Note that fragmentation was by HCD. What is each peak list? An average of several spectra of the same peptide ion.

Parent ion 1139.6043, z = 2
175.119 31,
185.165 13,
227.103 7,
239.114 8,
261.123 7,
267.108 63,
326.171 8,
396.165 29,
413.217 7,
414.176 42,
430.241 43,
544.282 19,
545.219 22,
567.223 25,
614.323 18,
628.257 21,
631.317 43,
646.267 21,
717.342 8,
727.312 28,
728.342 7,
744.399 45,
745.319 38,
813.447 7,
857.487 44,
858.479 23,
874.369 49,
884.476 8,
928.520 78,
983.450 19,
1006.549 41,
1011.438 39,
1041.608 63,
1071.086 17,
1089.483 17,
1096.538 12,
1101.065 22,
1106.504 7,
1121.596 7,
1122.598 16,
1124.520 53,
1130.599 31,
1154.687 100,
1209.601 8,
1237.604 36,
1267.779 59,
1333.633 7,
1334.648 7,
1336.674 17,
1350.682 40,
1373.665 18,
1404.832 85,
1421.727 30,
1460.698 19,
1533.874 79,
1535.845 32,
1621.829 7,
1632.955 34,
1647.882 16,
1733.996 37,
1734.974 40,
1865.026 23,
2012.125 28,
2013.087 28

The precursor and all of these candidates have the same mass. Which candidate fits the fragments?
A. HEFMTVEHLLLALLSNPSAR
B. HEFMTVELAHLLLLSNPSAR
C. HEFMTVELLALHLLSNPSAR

Candidate A.

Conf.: almost certain
Peak labels:
y11	1154.687
y13	1404.832
y14	1533.874
y9	928.520
b2	267.108
y10	1041.608
y12	1267.779
b9	1124.520
b7	874.369
y7	744.399
y8	857.487
y6	631.317
y4	430.241
b3	414.176
y18^2	1006.549
b11	1350.682
y16 M+1	1734.974
b8	1011.438
y16	1733.996
b10	1237.604
y15	1632.955
y1	175.119
prec-H2O^2	1130.599
b12	1421.727
b3-H2O	396.165
b6-H2O	727.312
y18	2012.125
y17	1865.026
y8 M+1	858.479
b4	545.219
b5-H2O	628.257
b5	646.267
y5	544.282
a8	983.450
y19^2	1071.086
b14	1647.882
a9	1096.538
a10	1209.601
a2	239.114
y4-NH3	413.217
b9-H2O	1106.504